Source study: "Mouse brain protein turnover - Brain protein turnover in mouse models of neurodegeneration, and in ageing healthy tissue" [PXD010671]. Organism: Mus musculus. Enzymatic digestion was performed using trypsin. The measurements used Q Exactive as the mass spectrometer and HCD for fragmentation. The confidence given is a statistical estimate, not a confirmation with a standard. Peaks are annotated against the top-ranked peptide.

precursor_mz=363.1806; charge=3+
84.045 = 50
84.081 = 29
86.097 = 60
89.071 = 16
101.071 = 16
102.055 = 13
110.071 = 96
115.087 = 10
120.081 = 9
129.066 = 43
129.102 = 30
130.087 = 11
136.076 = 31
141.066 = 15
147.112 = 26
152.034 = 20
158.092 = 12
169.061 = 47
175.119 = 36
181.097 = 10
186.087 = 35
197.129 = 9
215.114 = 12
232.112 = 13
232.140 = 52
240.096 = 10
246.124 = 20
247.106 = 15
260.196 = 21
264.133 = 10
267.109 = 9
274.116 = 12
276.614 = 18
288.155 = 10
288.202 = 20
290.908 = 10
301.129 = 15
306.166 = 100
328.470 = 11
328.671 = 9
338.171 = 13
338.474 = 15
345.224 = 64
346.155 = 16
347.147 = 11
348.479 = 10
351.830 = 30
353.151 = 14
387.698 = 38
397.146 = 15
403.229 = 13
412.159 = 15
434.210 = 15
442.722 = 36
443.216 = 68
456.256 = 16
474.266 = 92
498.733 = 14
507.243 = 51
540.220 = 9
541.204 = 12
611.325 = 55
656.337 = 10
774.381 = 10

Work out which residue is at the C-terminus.
Arginine, i.e. R.

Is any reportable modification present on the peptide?
No modification to report.

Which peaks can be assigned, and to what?
175.119 y1+ +R | 232.140 y2+ +G | 345.224 y3+ +I | 474.266 y4+ +E | 611.325 y5+ +H | 306.166 y5++ | 774.381 y6+ +Y | 387.698 y6++ | 186.087 b2+ +GQ | 215.114 y2-NH3+ | 456.256 y4-H2O+ | 442.722 y7-H2O++ | 443.216 y7-NH3++ | 507.243 y8-NH3++ | 169.061 b2-NH3+ | 158.092 a2+ | 267.109 int HE | 301.129 int YH | 84.045 Imm-E-H2O | 86.097 Imm-L/I | 101.071 Imm-Q | 102.055 Imm-E | 110.071 Imm-H | 136.076 Imm-Y

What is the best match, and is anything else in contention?
GQQYHEIGR [0.99]

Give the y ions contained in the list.
y1, y2, y3, y4, y5 and y6.

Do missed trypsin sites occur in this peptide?
No site was missed.

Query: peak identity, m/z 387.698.
What appears at m/z 387.698 is y6++, namely the last 6 residues (YHEIGR), charge 2+.

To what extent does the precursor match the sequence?
Calculated m/z 363.1808 implies an error of -0.6 ppm.